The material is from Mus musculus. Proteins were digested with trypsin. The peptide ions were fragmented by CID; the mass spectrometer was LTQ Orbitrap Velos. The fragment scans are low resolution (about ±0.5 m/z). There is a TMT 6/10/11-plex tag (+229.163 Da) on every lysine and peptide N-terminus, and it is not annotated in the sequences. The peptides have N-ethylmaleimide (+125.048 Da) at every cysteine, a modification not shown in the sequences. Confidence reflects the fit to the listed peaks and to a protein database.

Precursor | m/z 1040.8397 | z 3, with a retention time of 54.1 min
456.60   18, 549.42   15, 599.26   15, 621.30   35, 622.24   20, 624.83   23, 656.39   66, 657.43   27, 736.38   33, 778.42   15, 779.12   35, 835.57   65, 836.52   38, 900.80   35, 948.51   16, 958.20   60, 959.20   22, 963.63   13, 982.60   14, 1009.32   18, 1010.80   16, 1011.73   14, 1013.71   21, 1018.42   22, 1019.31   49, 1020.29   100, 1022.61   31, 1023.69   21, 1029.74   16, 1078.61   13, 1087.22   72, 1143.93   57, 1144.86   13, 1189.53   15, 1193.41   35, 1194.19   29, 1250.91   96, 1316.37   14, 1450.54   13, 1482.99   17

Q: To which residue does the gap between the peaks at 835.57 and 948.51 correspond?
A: The spacing of 112.94 matches leucine or isoleucine (L/I), whose residue mass is 113.08.

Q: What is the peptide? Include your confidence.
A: {"KQPVWVDEDDEDEEIVDMSNNR": "near certain"}

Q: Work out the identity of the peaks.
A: y5+ at 621.30, y6+ at 736.38, y7+ at 835.57, y8+ at 948.51, y12+ at 1450.54, b4++ at 456.60, b5++ at 549.42, b6++ at 599.26, b7++ at 656.39, b9++ at 778.42, b11++ at 900.80, b12++ at 958.20, b13++ at 1022.61, b14++ at 1087.22, b15++ at 1143.93, b16++ at 1193.41, b17++ at 1250.91, b18++ at 1316.37, y10-NH3+ at 1189.53, b13-H2O++ at 1013.71, y7+ isotope at 836.52

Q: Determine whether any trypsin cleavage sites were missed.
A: The enzyme failed to cut after K1, giving a count of 1.

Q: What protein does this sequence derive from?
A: U3 small nucleolar RNA-associated protein 18 homolog (Utp18, Q5SSI6), residues 133 to 154.